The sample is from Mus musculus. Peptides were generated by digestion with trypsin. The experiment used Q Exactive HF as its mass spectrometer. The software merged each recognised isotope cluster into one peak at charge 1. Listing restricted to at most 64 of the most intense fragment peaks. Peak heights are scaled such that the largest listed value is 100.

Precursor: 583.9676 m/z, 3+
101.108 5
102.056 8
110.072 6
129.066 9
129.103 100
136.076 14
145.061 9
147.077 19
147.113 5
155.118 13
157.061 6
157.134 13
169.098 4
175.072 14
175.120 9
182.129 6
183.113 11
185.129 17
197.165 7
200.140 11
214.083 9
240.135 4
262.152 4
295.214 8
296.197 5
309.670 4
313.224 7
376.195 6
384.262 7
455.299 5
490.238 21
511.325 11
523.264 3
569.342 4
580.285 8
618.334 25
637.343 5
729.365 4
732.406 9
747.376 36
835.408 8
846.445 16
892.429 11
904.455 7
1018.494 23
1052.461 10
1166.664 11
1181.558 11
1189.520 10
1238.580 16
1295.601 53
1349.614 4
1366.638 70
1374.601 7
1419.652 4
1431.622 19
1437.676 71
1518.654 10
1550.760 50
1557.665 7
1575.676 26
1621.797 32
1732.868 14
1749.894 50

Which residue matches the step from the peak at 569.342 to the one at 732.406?
The match is tyrosine (Y): gap 163.064, residue mass 163.063.

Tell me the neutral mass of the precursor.
Take the m/z, subtract 1.00728, multiply what remains by 3, and you get 1748.881 Da.

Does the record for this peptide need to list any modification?
Yes, it has carbamidomethylation on D9.

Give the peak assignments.
175.12 (y1), 262.15 (y2), 376.20 (y3), 490.24 (y4), 618.33 (y5), 309.67 (y5(2+)), 747.38 (y6), 846.45 (y7), 1018.49 (y8), 1181.56 (y9), 1238.58 (y10), 1295.60 (y11), 1366.64 (y12), 1437.68 (y13), 1550.76 (y14), 1621.80 (y15), 200.14 (b2), 313.22 (b3), 384.26 (b4), 455.30 (b5), 569.34 (b7), 732.41 (b8), 904.46 (b9), 729.37 (y6-H2O), 1349.61 (y12-NH3), 182.13 (b2-H2O), 183.11 (b2-NH3), 295.21 (b3-H2O), 296.20 (b3-NH3), 101.11 (a1), 1749.89 (parent), 129.07 (int. AG), 157.13 (int. AL-CO), 185.13 (int. AL), 102.06 (imm(E)), 136.08 (imm(Y))

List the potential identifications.
1. KALAAGGYD(cam)VEKNNSR (prob. 90%)

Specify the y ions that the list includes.
y1, y2, y3, y4, y5, y6, y7, y8, y9, y10, y11, y12, y13, y14 and y15.